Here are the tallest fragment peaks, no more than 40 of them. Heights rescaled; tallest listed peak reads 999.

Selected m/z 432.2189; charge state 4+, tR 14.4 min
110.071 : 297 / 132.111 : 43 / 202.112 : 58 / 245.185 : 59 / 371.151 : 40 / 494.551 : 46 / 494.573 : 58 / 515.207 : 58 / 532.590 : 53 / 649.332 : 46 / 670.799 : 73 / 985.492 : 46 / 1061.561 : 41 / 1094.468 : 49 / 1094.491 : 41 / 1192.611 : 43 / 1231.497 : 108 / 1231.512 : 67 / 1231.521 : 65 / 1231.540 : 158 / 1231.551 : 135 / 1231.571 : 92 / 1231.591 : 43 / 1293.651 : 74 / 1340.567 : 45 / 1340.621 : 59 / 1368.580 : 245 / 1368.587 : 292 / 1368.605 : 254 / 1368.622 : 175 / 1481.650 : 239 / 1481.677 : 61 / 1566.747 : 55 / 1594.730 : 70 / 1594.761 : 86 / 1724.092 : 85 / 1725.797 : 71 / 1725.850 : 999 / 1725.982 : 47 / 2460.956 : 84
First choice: HHNLFHENSDHIIL 90%
Elemental formula: C77H112N24O22 | Calculated monoisotopic mass: 1724.8383 Da | Matched intensity: 44% | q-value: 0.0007 | Protein: Toll-like receptor 10 (TLR10, Q9BXR5) | Taxon: Homo sapiens | Observed mass: 1724.846 Da | Order not shown by the fragments: H1-F5, H6-D10
Marked peaks:
  110.07 imm H
  245.19 y2
  371.15 b3-H2O
  494.55 b12+++
  649.33 b5
  1231.52 b10
  1340.57 a11
  1368.58 b11
  1481.68 b12
  1566.75 a13
  1594.76 b13
  1725.85 prec

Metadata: The sample was sourced from Homo sapiens. Sample details: run type: fraction series; strain: IHW09063; material: HLA-homozygous B lymphoblastoid cells; medium: RPMI with 15% fetal bovine serum and sodium pyruvate; extract: HLA-DQ-bound peptides (SPVL3 antibody affinity eluate); fraction: RP-HPLC fraction 21. Protease: none. Spectra from TripleTOF 5600.